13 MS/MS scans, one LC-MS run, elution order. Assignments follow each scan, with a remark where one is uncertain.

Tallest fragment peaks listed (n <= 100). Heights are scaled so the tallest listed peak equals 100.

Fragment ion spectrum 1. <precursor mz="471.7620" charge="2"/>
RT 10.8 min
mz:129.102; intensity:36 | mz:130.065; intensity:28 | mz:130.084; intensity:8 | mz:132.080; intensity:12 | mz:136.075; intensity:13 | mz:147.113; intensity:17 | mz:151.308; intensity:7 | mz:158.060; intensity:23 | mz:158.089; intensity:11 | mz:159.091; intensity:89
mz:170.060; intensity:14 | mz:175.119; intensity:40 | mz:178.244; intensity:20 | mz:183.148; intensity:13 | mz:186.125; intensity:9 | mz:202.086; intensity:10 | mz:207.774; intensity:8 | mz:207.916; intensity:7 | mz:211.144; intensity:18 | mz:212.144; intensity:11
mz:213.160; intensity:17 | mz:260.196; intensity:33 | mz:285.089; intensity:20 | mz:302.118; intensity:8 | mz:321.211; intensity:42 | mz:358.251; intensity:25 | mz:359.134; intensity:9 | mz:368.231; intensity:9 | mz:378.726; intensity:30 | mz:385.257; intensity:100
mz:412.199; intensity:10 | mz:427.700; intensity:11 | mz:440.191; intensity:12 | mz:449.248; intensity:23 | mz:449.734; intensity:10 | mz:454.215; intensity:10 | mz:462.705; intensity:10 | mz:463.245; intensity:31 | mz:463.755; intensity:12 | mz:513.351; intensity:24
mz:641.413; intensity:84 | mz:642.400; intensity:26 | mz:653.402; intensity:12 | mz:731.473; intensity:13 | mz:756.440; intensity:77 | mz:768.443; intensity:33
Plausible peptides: {"WDGAKPIR": "90%"}
Bond coverage: 6 of 7
Identified fragments: 175.119 = y1; 385.257 = y3; 513.351 = y4; 641.413 = y6; 321.211 = y6^2+; 756.440 = y7; 378.726 = y7^2+; 302.118 = b2; 359.134 = b3; 368.231 = y3-17; 463.245 = prec-17^2+; 183.148 = int(PI-28); 211.144 = int(PI); 159.091 = imm. W

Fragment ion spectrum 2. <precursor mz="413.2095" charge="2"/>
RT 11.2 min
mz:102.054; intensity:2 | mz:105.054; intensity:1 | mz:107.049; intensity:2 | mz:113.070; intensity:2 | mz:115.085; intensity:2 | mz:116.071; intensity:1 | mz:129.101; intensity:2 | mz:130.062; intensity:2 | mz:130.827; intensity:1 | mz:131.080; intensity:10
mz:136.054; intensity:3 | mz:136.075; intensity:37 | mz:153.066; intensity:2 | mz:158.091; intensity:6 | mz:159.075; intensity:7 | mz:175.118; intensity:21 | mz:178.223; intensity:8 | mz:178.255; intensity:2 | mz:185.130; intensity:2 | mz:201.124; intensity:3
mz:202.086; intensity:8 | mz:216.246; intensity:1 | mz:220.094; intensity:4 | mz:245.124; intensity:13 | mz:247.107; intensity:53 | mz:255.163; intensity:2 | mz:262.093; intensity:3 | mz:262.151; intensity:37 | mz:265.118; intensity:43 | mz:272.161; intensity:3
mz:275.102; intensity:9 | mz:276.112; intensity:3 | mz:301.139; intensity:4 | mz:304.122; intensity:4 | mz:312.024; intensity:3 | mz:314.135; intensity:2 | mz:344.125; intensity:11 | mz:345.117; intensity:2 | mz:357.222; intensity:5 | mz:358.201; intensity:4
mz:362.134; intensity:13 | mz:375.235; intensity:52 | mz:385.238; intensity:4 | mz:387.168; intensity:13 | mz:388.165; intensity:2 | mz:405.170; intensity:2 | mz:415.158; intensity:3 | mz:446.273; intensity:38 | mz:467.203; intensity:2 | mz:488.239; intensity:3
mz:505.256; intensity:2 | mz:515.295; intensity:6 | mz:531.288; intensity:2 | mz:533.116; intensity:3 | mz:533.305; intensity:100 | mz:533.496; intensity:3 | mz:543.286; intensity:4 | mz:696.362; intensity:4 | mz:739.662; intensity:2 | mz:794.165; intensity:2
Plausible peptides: {"EYSALSR": "98%"}
Bond coverage: 6 of 6
Identified fragments: 175.118 = y1; 262.151 = y2; 375.235 = y3; 446.273 = y4; 533.305 = y5; 696.362 = y6; 158.091 = y1-17; 245.124 = y2-17; 357.222 = y3-18; 515.295 = y5-18; 275.102 = b2-18; 362.134 = b3-18; 102.054 = a1; 265.118 = a2; 131.080 = int(SA-28); 159.075 = int(SA); 185.130 = int(AL); 201.124 = int(LS); 272.161 = int(SAL); 136.075 = imm. Y

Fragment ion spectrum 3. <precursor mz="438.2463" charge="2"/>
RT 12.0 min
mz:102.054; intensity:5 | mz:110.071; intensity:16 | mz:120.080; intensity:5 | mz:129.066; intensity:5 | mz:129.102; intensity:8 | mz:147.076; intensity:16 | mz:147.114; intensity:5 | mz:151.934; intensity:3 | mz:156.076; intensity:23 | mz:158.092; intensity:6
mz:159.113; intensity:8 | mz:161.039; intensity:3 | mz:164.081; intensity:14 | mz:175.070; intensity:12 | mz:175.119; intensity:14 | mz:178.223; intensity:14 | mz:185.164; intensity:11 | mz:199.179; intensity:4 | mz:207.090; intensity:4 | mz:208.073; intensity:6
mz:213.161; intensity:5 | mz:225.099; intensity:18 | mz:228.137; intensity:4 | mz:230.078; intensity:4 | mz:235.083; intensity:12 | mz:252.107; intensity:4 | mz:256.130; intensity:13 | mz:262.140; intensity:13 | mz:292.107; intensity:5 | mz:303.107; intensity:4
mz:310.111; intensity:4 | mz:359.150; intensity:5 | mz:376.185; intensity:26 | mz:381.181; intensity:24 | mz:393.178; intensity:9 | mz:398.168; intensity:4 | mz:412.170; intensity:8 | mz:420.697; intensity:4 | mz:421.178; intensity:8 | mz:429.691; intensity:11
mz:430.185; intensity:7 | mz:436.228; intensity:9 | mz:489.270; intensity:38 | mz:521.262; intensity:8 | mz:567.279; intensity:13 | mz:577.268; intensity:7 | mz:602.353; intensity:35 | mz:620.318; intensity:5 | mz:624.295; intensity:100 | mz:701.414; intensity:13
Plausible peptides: {"SSVIINDK": "95%"}
Bond coverage: 6 of 7
Identified fragments: 147.114 = y1; 262.140 = y2; 376.185 = y3; 489.270 = y4; 602.353 = y5; 701.414 = y6; 175.070 = b2; 129.102 = y1-18; 359.150 = y3-17; 256.130 = b3-18; 147.076 = a2

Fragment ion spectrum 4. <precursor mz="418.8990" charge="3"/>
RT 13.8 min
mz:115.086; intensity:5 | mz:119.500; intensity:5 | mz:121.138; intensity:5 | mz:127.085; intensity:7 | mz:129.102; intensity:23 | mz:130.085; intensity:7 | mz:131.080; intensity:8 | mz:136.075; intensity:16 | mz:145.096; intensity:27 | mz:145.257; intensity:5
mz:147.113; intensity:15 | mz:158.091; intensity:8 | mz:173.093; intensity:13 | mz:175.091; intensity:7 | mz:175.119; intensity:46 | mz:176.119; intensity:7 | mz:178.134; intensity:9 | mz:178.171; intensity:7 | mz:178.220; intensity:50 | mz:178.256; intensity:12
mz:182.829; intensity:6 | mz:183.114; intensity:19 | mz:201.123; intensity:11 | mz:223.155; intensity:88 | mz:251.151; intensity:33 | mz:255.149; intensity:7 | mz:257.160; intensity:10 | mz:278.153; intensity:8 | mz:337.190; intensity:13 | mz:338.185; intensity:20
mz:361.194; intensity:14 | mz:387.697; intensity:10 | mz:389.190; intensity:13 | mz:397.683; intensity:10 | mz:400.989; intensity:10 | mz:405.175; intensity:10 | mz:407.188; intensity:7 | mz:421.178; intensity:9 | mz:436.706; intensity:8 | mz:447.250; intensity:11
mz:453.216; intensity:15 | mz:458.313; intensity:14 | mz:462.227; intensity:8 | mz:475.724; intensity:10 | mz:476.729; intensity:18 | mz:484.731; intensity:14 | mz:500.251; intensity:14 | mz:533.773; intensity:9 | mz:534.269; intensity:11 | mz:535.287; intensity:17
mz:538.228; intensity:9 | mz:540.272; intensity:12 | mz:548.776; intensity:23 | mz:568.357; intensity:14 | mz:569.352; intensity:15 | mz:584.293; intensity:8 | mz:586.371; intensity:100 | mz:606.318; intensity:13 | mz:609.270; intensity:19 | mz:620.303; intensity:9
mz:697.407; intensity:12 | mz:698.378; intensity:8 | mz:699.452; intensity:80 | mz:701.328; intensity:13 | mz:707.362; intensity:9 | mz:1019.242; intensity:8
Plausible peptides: unassigned

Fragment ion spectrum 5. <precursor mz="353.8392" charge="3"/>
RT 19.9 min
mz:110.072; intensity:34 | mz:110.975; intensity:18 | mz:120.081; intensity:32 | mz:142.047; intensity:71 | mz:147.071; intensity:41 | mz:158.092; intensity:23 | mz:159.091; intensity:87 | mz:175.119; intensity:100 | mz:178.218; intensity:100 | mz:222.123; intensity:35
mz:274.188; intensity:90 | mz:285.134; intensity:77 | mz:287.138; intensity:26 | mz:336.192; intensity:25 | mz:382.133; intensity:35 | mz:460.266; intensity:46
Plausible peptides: {"FHEDAWVR": "75%"}
Identified fragments: 175.119 = y1; 274.188 = y2; 460.266 = y3; 285.134 = b2; 158.092 = y1-17; 222.123 = y3-17^2+; 382.133 = int(HED); 110.072 = imm. H; 120.081 = imm. F; 159.091 = imm. W

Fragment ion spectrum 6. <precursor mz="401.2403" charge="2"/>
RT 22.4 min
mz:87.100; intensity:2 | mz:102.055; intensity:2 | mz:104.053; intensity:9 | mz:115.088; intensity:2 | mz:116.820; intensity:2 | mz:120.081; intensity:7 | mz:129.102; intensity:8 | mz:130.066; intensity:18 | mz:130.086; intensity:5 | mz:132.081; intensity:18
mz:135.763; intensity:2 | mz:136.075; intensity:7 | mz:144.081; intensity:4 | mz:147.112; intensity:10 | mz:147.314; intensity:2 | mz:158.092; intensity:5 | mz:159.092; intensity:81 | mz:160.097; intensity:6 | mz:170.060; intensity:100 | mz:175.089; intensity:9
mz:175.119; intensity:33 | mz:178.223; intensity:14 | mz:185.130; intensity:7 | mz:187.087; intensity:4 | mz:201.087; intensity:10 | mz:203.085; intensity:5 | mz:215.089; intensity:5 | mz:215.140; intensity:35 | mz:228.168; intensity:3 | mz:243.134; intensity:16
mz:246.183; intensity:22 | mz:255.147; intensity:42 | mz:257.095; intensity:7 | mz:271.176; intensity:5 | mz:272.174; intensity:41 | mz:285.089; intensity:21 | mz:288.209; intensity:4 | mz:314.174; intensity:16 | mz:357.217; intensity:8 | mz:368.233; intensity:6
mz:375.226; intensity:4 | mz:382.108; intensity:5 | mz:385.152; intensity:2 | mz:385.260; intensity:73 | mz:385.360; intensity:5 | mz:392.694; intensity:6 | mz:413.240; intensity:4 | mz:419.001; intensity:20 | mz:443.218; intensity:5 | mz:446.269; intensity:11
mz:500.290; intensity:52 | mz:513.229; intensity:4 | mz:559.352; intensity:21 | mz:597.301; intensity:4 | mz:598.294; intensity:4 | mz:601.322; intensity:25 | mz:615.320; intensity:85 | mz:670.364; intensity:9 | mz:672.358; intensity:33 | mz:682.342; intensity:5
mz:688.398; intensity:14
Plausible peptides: {"LELAEVK": "90%"}
Bond coverage: 6 of 6
Identified fragments: 147.112 = y1; 246.183 = y2; 375.226 = y3; 446.269 = y4; 559.352 = y5; 688.398 = y6; 243.134 = b2; 129.102 = y1-18; 130.086 = y1-17; 357.217 = y3-18; 271.176 = y5-18^2+; 670.364 = y6-18; 215.140 = a2; 102.055 = imm. E

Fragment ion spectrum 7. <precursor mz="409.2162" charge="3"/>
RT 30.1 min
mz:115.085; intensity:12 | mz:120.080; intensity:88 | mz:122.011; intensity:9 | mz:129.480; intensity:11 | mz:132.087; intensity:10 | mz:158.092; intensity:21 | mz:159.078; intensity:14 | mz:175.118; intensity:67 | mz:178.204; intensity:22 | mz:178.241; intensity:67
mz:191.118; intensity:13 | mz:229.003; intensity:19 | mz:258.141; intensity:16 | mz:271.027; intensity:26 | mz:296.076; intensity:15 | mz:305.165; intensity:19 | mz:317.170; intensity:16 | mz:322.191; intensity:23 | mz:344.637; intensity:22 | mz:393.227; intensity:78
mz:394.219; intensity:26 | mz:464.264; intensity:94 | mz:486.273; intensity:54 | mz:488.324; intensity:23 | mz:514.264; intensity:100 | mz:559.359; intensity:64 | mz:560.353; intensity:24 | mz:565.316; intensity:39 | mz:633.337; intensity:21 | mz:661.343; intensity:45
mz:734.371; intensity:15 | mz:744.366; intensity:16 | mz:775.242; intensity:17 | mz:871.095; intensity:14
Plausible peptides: {"LRDEFTAAFR": "98%"}
Bond coverage: 6 of 9
Identified fragments: 175.118 = y1; 322.191 = y2; 393.227 = y3; 464.264 = y4; 565.316 = y5; 514.264 = b4; 661.343 = b5; 158.092 = y1-17; 305.165 = y2-17; 744.366 = b6-18; 486.273 = a4; 633.337 = a5; 120.080 = imm. F

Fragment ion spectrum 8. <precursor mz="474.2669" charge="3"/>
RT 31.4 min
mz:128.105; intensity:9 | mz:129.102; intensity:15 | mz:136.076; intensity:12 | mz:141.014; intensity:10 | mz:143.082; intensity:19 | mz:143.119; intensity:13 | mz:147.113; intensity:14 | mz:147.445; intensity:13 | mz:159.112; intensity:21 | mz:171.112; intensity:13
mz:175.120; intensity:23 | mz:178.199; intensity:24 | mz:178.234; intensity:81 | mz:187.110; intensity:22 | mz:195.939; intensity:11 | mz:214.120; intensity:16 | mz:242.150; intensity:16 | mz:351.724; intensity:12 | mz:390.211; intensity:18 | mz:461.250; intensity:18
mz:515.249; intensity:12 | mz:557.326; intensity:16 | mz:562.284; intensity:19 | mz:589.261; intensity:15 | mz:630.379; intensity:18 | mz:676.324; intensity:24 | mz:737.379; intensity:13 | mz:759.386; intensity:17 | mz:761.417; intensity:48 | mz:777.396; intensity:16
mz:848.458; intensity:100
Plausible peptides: unidentified

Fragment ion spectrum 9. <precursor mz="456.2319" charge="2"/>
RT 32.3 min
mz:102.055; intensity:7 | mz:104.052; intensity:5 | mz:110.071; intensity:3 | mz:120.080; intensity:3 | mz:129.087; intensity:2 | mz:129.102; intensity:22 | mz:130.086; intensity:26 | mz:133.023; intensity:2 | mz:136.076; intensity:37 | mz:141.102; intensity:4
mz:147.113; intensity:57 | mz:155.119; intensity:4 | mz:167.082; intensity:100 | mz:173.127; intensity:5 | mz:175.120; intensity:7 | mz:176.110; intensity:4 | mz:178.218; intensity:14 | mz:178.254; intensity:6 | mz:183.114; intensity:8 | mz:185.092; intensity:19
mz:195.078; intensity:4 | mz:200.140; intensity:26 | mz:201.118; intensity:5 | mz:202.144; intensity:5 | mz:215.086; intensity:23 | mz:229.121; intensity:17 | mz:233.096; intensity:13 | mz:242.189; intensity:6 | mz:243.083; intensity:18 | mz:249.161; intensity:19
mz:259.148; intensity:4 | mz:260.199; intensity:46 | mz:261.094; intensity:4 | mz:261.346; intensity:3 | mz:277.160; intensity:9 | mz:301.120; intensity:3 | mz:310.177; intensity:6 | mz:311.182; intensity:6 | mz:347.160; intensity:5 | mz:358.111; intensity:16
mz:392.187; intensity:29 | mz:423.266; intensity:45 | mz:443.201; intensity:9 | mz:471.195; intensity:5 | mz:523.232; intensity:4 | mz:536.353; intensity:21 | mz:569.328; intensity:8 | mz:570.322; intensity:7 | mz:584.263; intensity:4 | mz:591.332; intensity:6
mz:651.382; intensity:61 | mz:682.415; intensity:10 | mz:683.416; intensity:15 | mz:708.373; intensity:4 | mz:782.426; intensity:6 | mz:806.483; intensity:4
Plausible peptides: {"EMDLYLK": "98%"}
Bond coverage: 6 of 6
Identified fragments: 147.113 = y1; 260.199 = y2; 423.266 = y3; 536.353 = y4; 651.382 = y5; 782.426 = y6; 261.094 = b2; 130.086 = y1-17; 242.189 = y2-18; 243.083 = b2-18; 358.111 = b3-18; 471.195 = b4-18; 102.055 = a1; 233.096 = a2; 229.121 = int(DL); 249.161 = int(LY-28); 277.160 = int(LY); 392.187 = int(DLY); 523.232 = int(MDLY); 104.052 = imm. M; 136.076 = imm. Y

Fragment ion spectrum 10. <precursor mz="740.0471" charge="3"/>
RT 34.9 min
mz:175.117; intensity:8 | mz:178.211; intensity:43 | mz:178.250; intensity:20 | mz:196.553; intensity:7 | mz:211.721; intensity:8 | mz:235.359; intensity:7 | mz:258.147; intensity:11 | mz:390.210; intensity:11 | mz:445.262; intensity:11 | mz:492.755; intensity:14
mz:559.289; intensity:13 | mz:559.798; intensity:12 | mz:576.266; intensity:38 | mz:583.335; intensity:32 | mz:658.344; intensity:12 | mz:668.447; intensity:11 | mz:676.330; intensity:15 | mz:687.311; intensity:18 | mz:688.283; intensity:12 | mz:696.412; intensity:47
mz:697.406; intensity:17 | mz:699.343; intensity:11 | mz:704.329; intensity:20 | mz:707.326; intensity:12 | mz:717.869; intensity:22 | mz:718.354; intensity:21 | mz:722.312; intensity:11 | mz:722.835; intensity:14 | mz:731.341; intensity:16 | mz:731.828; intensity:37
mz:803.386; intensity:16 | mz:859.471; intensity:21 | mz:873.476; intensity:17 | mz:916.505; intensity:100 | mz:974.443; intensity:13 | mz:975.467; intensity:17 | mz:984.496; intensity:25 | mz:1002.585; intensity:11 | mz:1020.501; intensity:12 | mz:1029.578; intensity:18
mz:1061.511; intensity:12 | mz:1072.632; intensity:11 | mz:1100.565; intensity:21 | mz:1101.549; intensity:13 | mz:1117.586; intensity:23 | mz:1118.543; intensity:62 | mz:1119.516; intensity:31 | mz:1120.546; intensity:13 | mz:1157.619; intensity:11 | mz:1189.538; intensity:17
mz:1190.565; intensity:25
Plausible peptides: {"RAGIANLYGLAGSGNVQGEDQK": "90%"}
Bond coverage: 9 of 21
Identified fragments: 576.266 = y5; 704.329 = y6; 803.386 = y7; 974.443 = y9; 1189.538 = y12; 583.335 = b6; 696.412 = b7; 859.471 = b8; 916.505 = b9; 1029.578 = b10; 258.147 = y2-17

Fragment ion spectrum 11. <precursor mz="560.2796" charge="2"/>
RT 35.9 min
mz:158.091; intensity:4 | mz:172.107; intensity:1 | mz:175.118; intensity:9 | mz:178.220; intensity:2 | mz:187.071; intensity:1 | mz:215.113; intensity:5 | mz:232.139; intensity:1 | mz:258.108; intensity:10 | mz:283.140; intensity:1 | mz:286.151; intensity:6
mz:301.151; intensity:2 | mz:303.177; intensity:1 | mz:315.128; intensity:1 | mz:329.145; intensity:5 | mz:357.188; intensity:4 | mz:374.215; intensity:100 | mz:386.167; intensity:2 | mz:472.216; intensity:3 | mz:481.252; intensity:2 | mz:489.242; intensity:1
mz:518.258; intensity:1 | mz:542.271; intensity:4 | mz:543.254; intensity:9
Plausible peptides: {"SASAERGSAAGR": "75%"}
Identified fragments: 175.118 = y1; 232.139 = y2; 303.177 = y3; 374.215 = y4; 518.258 = y6; 481.252 = y10^2+; 158.091 = y1-17; 215.113 = y2-17; 286.151 = y3-17; 357.188 = y4-17

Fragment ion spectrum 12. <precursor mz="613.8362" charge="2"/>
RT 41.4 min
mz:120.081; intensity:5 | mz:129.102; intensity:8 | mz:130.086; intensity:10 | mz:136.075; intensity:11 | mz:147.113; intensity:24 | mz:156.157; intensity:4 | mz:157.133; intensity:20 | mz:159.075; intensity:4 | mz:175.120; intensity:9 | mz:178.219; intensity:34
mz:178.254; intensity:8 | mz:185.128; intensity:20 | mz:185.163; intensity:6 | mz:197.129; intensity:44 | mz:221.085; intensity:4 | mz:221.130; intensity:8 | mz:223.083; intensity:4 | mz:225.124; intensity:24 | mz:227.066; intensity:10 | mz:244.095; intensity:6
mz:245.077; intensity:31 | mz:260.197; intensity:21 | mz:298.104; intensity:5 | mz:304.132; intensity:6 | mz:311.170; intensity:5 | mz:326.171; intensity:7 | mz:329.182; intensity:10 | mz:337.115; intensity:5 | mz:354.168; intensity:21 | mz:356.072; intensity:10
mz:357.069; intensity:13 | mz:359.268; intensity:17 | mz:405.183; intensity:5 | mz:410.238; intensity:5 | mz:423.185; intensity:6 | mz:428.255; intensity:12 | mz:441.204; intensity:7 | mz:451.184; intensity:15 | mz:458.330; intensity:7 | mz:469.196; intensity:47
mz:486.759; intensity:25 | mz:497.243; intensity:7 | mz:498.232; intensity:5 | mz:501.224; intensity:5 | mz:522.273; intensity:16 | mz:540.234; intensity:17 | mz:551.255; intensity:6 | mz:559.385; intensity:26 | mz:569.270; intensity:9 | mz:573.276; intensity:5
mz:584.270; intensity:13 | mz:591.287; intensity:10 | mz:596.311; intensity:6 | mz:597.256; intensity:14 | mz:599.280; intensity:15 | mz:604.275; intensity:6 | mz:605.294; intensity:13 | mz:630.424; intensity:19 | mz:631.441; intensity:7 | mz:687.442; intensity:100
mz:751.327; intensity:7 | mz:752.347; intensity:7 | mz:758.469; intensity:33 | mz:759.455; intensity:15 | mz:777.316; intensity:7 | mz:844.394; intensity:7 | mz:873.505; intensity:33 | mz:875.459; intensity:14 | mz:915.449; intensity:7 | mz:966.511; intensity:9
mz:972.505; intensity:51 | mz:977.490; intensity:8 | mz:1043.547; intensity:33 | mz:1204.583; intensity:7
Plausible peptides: {"(pyro)-QLEDAGATVVIK": "99%"}
Bond coverage: 10 of 11
Identified fragments: 147.113 = y1; 260.197 = y2; 359.268 = y3; 458.330 = y4; 559.385 = y5; 630.424 = y6; 687.442 = y7; 758.469 = y8; 873.505 = y9; 225.124 = b2; 354.168 = b3; 469.196 = b4; 540.234 = b5; 597.256 = b6; 129.102 = y1-18; 130.086 = y1-17; 428.255 = y9-18^2+; 451.184 = b4-18; 751.327 = b8-18; 197.129 = a2; 326.171 = a3; 227.066 = int(ED-18); 244.095 = int(DAG); 245.077 = int(ED); 329.182 = int(GATV)

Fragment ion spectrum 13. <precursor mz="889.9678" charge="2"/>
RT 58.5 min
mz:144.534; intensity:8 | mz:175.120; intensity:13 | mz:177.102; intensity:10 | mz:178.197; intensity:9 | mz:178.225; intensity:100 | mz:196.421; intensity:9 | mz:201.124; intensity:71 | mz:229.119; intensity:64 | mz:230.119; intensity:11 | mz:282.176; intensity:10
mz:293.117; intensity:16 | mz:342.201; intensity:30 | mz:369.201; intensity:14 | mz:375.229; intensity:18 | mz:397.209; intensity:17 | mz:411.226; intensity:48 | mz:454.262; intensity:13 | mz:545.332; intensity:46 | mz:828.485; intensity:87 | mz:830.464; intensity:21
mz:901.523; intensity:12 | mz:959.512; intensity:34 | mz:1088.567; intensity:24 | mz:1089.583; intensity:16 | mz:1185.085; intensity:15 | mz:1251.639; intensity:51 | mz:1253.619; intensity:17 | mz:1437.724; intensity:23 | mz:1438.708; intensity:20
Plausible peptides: {"DLISVYEMPSVGLLDK": "99%"}
Bond coverage: 8 of 15
Identified fragments: 375.229 = y3; 545.332 = y5; 828.485 = y8; 959.512 = y9; 1088.567 = y10; 1251.639 = y11; 1437.724 = y13; 229.119 = b2; 342.201 = b3; 411.226 = b4-18; 201.124 = a2; 293.117 = int(YE)

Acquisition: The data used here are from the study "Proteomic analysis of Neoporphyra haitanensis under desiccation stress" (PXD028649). The sample was obtained from Pyropia haitanensis. The sample: material: thalli; treatment: desiccation to 5% relative water content. Proteins were proteolysed with trypsin. Mass spectrometer Orbitrap Fusion Lumos, fragmentation HCD.